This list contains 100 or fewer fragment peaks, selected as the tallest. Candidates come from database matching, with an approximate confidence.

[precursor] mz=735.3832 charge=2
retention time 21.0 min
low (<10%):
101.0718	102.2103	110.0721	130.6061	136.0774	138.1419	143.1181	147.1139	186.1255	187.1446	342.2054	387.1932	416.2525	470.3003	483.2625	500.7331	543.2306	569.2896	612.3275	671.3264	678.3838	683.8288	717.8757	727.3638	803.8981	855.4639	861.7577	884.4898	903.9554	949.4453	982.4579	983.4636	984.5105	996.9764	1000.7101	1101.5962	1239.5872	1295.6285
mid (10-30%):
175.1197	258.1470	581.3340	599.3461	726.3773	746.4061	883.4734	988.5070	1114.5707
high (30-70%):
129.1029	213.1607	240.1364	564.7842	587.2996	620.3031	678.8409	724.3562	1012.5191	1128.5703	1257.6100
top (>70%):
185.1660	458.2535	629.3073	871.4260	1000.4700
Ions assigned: y9^2+ = 629.3073 | y7 = 1000.4700 | y6 = 871.4260 | y3 = 458.2535 | a2 = 185.1660 | y8^2+ = 564.7842 | y9 = 1257.6100 | y5 = 724.3562 | y10^2+ = 678.8409 | int EK-H2O = 240.1364 | y8 = 1128.5703 | b2 = 213.1607 | y4 = 587.2996 | y9-H2O^2+ = 620.3031 | b8 = 1012.5191 | y1 = 175.1197 | b5 = 599.3461 | parent-H2O^2+ = 726.3773 | b7 = 883.4734 | int EK = 258.1470 | b5-H2O = 581.3340 | b6 = 746.4061 | b3 = 342.2054 | imm. H = 110.0721 | y4-H2O = 569.2896 | y9-H2O = 1239.5872 | y7^2+ = 500.7331 | b4 = 470.3003 | y7-H2O = 982.4579
Candidate sequences:
  LVEKEFHEPWR, probability 99%
Chemical formula: C69H100N18O18
Bond coverage: 9 of 10
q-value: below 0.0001
Source protein: Uncharacterized protein (C3Y92_06070, A0A4P6HLM1)
Position in protein: 9-19
Residues whose order the peaks leave open: P9-W10

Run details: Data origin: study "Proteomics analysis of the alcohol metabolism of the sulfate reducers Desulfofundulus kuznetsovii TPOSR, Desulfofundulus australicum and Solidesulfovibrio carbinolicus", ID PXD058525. Digest: trypsin. The mass spectrometer used was Orbitrap Exploris 480, with HCD as the fragmentation method.